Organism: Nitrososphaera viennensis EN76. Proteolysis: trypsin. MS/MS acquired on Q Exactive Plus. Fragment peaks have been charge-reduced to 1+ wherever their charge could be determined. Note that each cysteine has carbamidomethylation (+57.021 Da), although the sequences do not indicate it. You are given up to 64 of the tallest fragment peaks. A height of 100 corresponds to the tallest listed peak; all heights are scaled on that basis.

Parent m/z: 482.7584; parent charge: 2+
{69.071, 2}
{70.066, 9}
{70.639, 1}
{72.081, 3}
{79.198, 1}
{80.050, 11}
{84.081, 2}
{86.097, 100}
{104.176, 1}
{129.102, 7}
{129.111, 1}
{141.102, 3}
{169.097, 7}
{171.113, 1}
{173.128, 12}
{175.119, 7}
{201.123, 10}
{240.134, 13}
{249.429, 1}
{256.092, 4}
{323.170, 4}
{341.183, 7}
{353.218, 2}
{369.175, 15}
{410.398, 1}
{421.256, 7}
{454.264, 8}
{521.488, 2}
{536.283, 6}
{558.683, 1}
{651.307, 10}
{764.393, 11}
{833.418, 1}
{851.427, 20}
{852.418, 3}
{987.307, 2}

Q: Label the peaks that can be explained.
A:
175.119	y1
421.256	y3
536.283	y4
651.307	y5
764.393	y6
851.427	y7
201.123	b2
833.418	y7-H2O
173.128	a2
72.081	immonium V
86.097	immonium L/I

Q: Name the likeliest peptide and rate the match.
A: ISLDDFVR
ID confidence: secure, 99%
Other contenders: none

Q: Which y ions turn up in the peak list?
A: y1, y3, y4, y5, y6 and y7.